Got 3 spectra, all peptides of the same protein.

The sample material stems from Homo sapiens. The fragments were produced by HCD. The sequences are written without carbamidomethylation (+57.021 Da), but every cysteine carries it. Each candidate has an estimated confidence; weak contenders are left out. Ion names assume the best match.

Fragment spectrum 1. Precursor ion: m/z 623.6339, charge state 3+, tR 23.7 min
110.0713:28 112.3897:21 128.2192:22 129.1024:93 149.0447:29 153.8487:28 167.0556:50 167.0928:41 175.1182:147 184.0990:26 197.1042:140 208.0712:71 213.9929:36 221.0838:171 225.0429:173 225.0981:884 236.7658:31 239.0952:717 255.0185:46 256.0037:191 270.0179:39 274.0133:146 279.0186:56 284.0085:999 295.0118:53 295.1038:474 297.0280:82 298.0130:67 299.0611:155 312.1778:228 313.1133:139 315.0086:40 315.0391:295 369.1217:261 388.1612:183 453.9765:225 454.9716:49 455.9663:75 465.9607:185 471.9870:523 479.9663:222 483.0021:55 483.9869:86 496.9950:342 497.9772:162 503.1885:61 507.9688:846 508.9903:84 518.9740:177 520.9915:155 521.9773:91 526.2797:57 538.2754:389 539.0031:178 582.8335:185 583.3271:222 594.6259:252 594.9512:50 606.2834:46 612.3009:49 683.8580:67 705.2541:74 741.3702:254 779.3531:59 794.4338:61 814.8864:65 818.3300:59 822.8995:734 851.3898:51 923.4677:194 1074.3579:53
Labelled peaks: 175.1182: y1; 312.1778: y2; 538.2754: y4; 794.4338: y6; 923.4677: y7; 526.2797: y8^2+; 582.8335: y9^2+; 683.8580: y11^2+; 741.3702: y12^2+; 822.8995: y13^2+; 594.6259: y14^3+; 225.0981: b2; 388.1612: b3; 503.1885: b4; 705.2541: b6; 818.3300: b7; 779.3531: b13^2+; 197.1042: a2; 110.0713: H immonium
Proposed peptide: SHYDSDIKEQKPEHR
How sure: near certain

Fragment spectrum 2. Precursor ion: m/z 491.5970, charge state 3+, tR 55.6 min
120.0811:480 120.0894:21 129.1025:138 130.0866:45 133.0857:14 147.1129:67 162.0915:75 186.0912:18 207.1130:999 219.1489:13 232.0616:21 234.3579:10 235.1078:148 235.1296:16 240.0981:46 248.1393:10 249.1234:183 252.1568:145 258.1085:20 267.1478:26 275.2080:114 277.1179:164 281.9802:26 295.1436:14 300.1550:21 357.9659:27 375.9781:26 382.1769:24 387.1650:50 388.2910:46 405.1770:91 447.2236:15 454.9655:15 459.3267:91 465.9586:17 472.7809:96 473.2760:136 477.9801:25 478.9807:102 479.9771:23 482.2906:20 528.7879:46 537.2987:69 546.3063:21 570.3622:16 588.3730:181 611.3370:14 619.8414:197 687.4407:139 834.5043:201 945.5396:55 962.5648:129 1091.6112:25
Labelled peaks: 147.1129: y1; 275.2080: y2; 388.2910: y3; 459.3267: y4; 588.3730: y5; 687.4407: y6; 834.5043: y7; 962.5648: y8; 1091.6112: y9; 546.3063: y9^2+; 619.8414: y10^2+; 235.1078: b2; 382.1769: b3; 129.1025: y1-18; 130.0866: y1-17; 570.3622: y5-18; 945.5396: y8-17; 472.7809: y8-18^2+; 473.2760: y8-17^2+; 537.2987: y9-18^2+; 611.3370: y10-17^2+; 207.1130: a2; 240.0981: int EQ-18; 249.1234: int FE-28; 258.1085: int EQ; 267.1478: int FF-28; 277.1179: int FE; 295.1436: int FF; 300.1550: int VEA; 387.1650: int FEQ-18; 405.1770: int FEQ; 447.2236: int FVEA; 120.0811: F immonium
Proposed peptide: SFFEQFVEAIKK
How sure: near certain

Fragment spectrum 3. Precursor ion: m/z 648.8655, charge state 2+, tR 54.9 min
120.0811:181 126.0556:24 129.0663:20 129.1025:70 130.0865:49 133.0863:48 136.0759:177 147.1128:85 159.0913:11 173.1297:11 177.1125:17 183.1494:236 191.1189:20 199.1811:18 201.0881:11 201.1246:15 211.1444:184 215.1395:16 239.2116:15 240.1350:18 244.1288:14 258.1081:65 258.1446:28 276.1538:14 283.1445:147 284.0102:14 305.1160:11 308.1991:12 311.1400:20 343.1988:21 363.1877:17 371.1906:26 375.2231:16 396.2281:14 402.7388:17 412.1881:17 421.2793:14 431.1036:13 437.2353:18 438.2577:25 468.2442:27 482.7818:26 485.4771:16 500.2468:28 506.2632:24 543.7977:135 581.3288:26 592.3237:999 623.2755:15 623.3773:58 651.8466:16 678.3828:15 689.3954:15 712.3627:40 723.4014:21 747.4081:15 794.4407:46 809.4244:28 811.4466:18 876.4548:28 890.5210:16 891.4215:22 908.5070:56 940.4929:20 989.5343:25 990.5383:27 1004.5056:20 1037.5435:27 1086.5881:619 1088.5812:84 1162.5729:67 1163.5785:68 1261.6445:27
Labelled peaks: 147.1128: y1; 276.1538: y2; 375.2231: y3; 506.2632: y4; 747.4081: y6; 876.4548: y7; 989.5343: y8; 1086.5881: y9; 543.7977: y9^2+; 592.3237: y10^2+; 211.1444: b2; 308.1991: b3; 421.2793: b4; 678.3828: b6; 129.1025: y1-18; 130.0865: y1-17; 258.1446: y2-18; 183.1494: a2; 258.1081: int EQ; 371.1906: int LEQ; 468.2442: int PLEQ; 581.3288: int PLEQL; 990.5383: y8 M+1
Proposed peptide: IPPLEQLMVEK
How sure: near certain

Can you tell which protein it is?
Rho GTPase-activating protein 15 (ARHGAP15, Q53QZ3).

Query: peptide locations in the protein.
IPPLEQLMVEK (72-82), SHYDSDIKEQKPEHR (217-231), SFFEQFVEAIKK (370-381).

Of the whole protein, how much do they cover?
A total of 38 of 475 residues (8%).